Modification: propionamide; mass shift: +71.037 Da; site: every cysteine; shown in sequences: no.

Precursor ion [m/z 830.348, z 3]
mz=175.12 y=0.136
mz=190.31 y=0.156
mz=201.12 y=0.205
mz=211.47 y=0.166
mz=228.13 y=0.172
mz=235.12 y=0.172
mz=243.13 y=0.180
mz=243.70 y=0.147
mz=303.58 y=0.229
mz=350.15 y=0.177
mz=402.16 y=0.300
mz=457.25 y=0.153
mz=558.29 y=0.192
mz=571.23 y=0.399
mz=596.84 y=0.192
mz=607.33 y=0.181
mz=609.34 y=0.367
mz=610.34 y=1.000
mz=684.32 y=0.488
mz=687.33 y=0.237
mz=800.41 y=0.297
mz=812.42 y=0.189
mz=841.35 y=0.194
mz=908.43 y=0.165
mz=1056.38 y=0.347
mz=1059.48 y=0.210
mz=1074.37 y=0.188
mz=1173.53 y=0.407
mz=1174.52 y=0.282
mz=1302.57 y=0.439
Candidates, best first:
1) ECDHSQTDSLEDEEIETFYK, probability 90%
Modified residues: only the fixed ones | Formula: C104H153N25O44S | Explained intensity: 24% | Bond coverage: 7 of 19 | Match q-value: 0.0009 | Protein match: 1-phosphatidylinositol 4,5-bisphosphate phosphodiesterase delta-1 (PLCD1, P10895) | Protein positions: 187-206 | Protein's organism: Bos taurus
What each peak is:
y_3	457.25
y_4	558.29
y_5	687.33
y_6	800.41
b_9	1074.37
y_9	1173.53
y_10	1302.57

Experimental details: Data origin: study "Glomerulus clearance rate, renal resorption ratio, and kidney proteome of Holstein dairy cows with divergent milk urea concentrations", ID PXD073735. Material from Bos taurus was analysed. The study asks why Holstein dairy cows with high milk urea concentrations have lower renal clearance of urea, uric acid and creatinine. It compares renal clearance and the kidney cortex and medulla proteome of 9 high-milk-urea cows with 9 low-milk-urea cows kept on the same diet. Digestion of the proteins employed trypsin. Which instrument? Q Exactive HF.